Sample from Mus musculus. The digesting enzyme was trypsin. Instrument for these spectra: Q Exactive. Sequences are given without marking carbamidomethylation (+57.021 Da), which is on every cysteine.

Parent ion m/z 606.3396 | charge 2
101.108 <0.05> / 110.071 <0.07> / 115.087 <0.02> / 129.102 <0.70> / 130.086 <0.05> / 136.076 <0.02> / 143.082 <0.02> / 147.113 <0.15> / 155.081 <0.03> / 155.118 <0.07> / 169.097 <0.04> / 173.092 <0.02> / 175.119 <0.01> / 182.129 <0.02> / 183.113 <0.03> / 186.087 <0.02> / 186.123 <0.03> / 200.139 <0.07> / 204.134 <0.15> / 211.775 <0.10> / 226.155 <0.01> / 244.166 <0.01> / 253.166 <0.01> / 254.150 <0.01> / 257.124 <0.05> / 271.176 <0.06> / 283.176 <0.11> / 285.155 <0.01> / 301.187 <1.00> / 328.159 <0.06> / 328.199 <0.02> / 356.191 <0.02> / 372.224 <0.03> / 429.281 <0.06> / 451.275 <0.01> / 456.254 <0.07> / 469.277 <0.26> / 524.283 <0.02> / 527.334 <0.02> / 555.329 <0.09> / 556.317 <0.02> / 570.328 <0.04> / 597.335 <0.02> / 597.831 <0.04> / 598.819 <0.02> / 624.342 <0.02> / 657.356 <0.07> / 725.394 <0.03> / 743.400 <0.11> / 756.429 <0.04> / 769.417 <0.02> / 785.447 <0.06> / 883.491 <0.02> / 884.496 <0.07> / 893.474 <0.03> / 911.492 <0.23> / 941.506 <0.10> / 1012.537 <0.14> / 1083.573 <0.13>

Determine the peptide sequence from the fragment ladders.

Since the precursor at m/z 606.3396 has charge 2+, its neutral mass is 1210.665 Da.

Series: y; read from: C-terminus; start: water plus a proton (19.018):
y1 147.113: +128.095 = K
y2 204.134: +57.021 = G
y3 301.187: +97.053 = P
y4 372.224: +71.037 = A
y5 469.277: +97.053 = P
y6 570.328: +101.051 = T
y7 657.356: +87.028 = S
y8 756.429: +99.073 = V
y? 884.496: +128.067 = possibly Q, or A + G
y? 941.506: +57.010 = G
y? 1012.537: +71.031 = A
y? 1083.573: +71.036 = A
The gap from the last y ion to the whole peptide (MH+) is 128.10, which corresponds to K

The b-ion series, read from the N-terminus, with a start of 1.007 (one proton):
b2 200.139: +199.132 = possibly A + K
b3 271.176: +71.037 = A
b4 328.199: +57.023 = G
b? 456.254: +128.055 = possibly Q, or A + G
b? 555.329: +99.075 = V
b? 743.400: +188.071 = possibly G + M, or S + T
b? 911.492: +168.092 = possibly A + P
The last b ion falls 282.17 short of MH+ minus water, which corresponds to an open gap

The steps fix KAAG{128.055}VSTPAPGK, where a mass stands for residues that they leave open.

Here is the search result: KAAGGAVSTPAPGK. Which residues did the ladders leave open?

128.055 Da is GA, whose residues add up to 128.059.
The peptide's calculated mass is 1210.667 Da.

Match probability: 99%
Peak assignments: [(101.108, "a1"), (115.087, "AA-CO internal"), (129.102, "y1-H2O"), (130.086, "y1-NH3"), (143.082, "AA internal"), (147.113, "y1"), (155.081, "PG internal"), (169.097, "PA internal"), (182.129, "b2-H2O"), (183.113, "b2-NH3"), (186.087, "AGG internal"), (186.123, "y2-H2O"), (200.139, "b2"), (204.134, "y2"), (253.166, "b3-H2O"), (254.150, "b3-NH3"), (257.124, "AAGG internal"), (271.176, "b3"), (283.176, "y3-H2O"), (285.155, "GGAV internal"), (301.187, "y3"), (328.199, "b4"), (372.224, "y4"), (456.254, "b6"), (469.277, "y5"), (524.283, "b13-H2O++"), (527.334, "a7"), (555.329, "b7"), (570.328, "y6"), (597.335, "precursor-H2O++"), (597.831, "precursor-NH3++"), (624.342, "b8-H2O"), (657.356, "y7"), (725.394, "b9-H2O"), (743.400, "b9"), (756.429, "y8"), (884.496, "y10"), (893.474, "b11-H2O"), (911.492, "b11"), (941.506, "y11"), (1012.537, "y12"), (1083.573, "y13")]